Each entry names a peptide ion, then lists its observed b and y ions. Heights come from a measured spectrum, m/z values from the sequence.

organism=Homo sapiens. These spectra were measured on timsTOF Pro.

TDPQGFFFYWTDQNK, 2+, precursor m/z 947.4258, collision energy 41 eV
646.2831 / 999 = b6, 389.2143 / 959 = y3, 504.2412 / 946 = y4, 1103.4833 / 815 = b9, 1101.5000 / 776 = y8
442.1932 / 736 = b4, 793.3516 / 697 = b7, 499.2147 / 605 = b5, 791.3682 / 526 = y6, 1390.6102 / 500 = b11
954.4316 / 460 = y7, 1395.6368 / 421 = y10, 605.2889 / 408 = y5, 1289.5626 / 368 = b10, 1248.5684 / 302 = y9
1452.6583 / 131 = y11

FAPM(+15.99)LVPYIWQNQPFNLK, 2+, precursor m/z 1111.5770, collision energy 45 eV
675.3535 / 999 = b6, 618.3610 / 362 = y5, 988.5211 / 290 = y8, 1174.6003 / 230 = y9, 576.2850 / 210 = b5
1547.8005 / 205 = y12, 746.4196 / 181 = y6, 1048.5536 / 181 = b9, 463.2010 / 173 = b4, 1234.6329 / 169 = b10
860.4625 / 133 = y7, 935.4695 / 109 = b8, 1287.6844 / 97 = y10

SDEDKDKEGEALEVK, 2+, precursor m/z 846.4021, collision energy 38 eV
375.2238 / 999 = y3, 246.1812 / 906 = y2, 690.2577 / 834 = b6, 1117.5735 / 783 = y10, 818.3527 / 721 = b7
332.1088 / 659 = b3, 745.4091 / 649 = y7, 1317.5804 / 556 = b12, 1002.5466 / 515 = y9, 488.3079 / 474 = y4
559.3450 / 453 = y5, 575.2308 / 453 = b5, 447.1358 / 443 = b4, 874.4517 / 433 = y8, 947.3953 / 319 = b8
1446.6230 / 247 = b13, 688.3876 / 227 = y6, 1133.4594 / 134 = b10, 1004.4167 / 113 = b9, 1245.6685 / 113 = y11
1204.4965 / 103 = b11